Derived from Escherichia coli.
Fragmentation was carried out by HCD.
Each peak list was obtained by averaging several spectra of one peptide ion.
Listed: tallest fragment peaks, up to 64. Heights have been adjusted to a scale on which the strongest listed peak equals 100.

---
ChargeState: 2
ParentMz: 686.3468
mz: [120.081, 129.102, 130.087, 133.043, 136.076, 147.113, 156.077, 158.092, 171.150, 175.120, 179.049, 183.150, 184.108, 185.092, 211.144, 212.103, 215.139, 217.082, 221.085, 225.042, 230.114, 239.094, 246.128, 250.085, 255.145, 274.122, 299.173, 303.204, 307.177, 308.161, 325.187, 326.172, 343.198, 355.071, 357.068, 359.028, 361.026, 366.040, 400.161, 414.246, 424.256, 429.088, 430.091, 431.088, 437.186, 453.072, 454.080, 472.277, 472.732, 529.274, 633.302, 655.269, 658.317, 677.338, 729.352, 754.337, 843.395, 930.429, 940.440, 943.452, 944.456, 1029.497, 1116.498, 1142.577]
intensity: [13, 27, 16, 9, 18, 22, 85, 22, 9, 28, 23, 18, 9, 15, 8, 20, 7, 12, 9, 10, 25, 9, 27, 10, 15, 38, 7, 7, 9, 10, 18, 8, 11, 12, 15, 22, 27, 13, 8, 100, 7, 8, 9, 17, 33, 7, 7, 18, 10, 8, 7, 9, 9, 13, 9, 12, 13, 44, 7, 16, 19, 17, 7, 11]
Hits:
1. QTLVSNAEDPAAR [99%]
Modifications: none | Calculated mass: 1370.6790 Da | Protein: Flagellar hook-associated protein 1 (flgK, P33235) | Stretches of unproven order: Q1-T2, S5-N6, P10-A12
Identified fragments: 175.12 -> y(1) | 414.25 -> y(4) | 529.27 -> y(5) | 658.32 -> y(6) | 729.35 -> y(7) | 930.43 -> y(9) | 1029.50 -> y(10) | 1142.58 -> y(11) | 230.11 -> b(2) | 343.20 -> b(3) | 158.09 -> y(1)-NH3 | 212.10 -> b(2)-H2O | 325.19 -> b(3)-H2O | 326.17 -> b(3)-NH3 | 424.26 -> b(4)-H2O | 940.44 -> b(9)-H2O | 677.34 -> prec-H2O^2+